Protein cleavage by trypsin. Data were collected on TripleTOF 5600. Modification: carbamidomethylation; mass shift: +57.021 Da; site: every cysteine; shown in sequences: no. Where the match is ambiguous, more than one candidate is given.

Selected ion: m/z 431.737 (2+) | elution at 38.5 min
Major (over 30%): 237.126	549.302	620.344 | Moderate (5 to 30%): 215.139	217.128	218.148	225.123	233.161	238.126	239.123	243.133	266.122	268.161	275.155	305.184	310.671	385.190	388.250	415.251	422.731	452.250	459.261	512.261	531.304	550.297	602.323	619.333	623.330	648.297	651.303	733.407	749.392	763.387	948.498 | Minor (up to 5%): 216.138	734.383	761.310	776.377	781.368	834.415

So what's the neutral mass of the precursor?
Take the m/z, subtract 1.00728, multiply what remains by 2, and you get 861.459 Da.

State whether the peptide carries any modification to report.
No, none to report.

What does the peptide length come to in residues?
Its length is 8 residues.

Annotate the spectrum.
{"y2 +AK": 218.148, "y3 +S": 305.184, "y4 +F": 452.250, "y5 +P": 549.302, "y5^2": 275.155, "y6 +A": 620.344, "y6^2": 310.671, "b2 +EL": 243.133, "y6-H2O": 602.323, "b2-H2O": 225.123, "a2": 215.139, "prec-H2O^2": 422.731}

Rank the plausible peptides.
#1 ELAPFSAK [99%]